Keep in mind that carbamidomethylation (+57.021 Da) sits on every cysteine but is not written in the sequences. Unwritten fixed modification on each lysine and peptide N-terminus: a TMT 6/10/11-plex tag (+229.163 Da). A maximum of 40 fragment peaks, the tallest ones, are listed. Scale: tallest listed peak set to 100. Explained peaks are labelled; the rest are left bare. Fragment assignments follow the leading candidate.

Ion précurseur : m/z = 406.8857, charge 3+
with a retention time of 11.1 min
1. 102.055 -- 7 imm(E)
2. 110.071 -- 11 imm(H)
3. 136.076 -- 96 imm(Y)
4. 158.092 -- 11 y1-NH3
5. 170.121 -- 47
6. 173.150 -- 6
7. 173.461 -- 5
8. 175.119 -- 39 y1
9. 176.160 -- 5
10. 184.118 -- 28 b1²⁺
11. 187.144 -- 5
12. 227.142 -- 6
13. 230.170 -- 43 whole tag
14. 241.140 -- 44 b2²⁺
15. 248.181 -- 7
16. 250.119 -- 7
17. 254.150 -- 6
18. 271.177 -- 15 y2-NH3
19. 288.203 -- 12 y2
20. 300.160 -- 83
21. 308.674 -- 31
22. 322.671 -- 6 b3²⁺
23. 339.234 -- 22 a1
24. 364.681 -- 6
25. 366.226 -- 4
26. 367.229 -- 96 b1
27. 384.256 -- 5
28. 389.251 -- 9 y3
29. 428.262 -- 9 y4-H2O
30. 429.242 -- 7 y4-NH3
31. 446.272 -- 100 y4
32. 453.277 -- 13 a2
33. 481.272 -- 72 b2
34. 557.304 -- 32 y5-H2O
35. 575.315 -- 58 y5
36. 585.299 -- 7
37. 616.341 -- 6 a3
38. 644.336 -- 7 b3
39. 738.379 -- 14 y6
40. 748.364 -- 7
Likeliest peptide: HNYEGTLR
Assignment confidence: almost certain
Modifications: only the fixed ones; Explained intensity: 76%; Cleavages seen: 7 of 7; Protein: Ubiquitin carboxyl-terminal hydrolase 7 (USP7, Q93009); Protein positions: 855-862; Species: Homo sapiens; Neutral mass: 1217.635 Da

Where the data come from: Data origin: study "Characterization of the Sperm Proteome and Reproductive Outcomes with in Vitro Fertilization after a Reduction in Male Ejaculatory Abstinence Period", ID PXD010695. The biological source of the sample is Homo sapiens. Sample conditions: material: sperm from semen; clinical group: normal. The protein sample was treated with trypsin for digestion. The instrument in this experiment was Orbitrap Fusion; ions were fragmented by HCD.